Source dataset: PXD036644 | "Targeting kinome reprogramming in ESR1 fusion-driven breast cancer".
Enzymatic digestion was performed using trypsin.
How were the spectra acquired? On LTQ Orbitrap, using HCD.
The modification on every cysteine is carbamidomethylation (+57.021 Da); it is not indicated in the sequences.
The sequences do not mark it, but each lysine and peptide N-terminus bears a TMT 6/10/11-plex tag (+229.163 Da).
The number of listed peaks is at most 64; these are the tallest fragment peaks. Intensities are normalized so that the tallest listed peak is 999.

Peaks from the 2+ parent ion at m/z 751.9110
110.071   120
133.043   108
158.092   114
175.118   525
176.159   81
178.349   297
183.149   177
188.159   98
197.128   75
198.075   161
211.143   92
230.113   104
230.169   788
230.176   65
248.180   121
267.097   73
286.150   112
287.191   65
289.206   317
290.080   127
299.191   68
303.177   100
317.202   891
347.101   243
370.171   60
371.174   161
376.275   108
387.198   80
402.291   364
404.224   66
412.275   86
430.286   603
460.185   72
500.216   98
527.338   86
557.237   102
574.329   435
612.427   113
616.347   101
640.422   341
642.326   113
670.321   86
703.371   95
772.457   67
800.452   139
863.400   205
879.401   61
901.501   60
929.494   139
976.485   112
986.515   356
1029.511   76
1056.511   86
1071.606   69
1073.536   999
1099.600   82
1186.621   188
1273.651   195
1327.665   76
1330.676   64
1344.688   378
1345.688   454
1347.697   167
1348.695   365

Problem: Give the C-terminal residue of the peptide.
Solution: Arginine, symbol R.

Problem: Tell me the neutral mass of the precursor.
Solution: That works out to 1501.807 Da: (m/z − 1.00728) × 2.

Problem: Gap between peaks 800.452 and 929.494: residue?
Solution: The gap amounts to 129.042; the matching residue is glutamate (E) at residue mass 129.043.

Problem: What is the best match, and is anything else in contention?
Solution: SLPICEGLTQR [99%]

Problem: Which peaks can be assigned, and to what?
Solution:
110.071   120 ?
133.043   108 immonium C(cam)
158.092   114 y1-NH3
175.118   525 y1
176.159   81 ?
178.349   297 ?
183.149   177 int LP-CO
188.159   98 ?
197.128   75 ?
198.075   161 ?
211.143   92 int LP
230.113   104 int TQ
230.169   788 intact tag
230.176   65 ?
248.180   121 ?
267.097   73 ?
286.150   112 y2-NH3
287.191   65 ?
289.206   317 a1
290.080   127 int CE
299.191   68 ?
303.177   100 y2
317.202   891 b1
347.101   243 int CEG
370.171   60 ?
371.174   161 int PIC
376.275   108 ?
387.198   80 y3-NH3
402.291   364 a2
404.224   66 y3
412.275   86 b2-H2O
430.286   603 b2
460.185   72 int ICEG
500.216   98 int PICE
527.338   86 b3
557.237   102 int PICEG
574.329   435 y5
612.427   113 a4
616.347   101 ?
640.422   341 b4
642.326   113 ?
670.321   86 int PICEGL
703.371   95 y6
772.457   67 a5
800.452   139 b5
863.400   205 y7
879.401   61 ?
901.501   60 a6
929.494   139 b6
976.485   112 y8
986.515   356 b7
1029.511   76 ?
1056.511   86 y9-NH3
1071.606   69 a8
1073.536   999 y9
1099.600   82 b8
1186.621   188 y10
1273.651   195 ?
1327.665   76 ?
1330.676   64 ?
1344.688   378 ?
1345.688   454 ?
1347.697   167 ?
1348.695   365 ?